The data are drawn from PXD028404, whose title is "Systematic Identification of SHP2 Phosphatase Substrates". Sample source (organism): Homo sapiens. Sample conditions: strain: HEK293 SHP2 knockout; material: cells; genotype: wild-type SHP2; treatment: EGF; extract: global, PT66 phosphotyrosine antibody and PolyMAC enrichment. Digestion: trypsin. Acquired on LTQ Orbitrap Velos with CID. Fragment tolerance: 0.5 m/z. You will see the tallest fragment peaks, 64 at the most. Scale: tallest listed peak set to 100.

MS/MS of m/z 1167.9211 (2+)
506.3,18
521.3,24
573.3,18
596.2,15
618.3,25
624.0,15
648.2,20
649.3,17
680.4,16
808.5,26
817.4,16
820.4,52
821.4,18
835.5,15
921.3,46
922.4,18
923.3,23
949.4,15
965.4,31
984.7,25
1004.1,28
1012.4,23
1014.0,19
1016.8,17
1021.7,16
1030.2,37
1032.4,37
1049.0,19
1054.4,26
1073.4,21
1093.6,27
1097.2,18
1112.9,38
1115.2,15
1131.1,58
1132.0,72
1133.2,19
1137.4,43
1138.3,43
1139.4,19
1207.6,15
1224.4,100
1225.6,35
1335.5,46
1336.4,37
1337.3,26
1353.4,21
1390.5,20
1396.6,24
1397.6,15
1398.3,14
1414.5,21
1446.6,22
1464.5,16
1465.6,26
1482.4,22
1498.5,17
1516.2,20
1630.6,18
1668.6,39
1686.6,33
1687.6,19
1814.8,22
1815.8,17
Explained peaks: 648.2 is y(4), 820.4 is y(6), 921.3 is y(7), 1137.4 is y(9), 1224.4 is y(10), 1353.4 is y(11), 1482.4 is y(12), 1686.6 is y(14), 1030.2 is y(18)(2+), 521.3 is b(4), 1414.5 is b(13), 1032.4 is y(8)-18, 1464.5 is y(12)-18, 821.4 is y(6) iso1, 922.4 is y(7) iso1, 1225.6 is y(10) iso1
Likeliest peptide: FEDEGAGFEESSETGDY[Phospho]EEK [99%]
Monoisotopic mass: 2333.8373 Da
Error: -4.1 ppm
Backbone bonds with an ion: 10 of 19
Source protein: Microtubule-associated protein 1B (MAP1B, P46821)
Position in protein: 926-945
Organism: Homo sapiens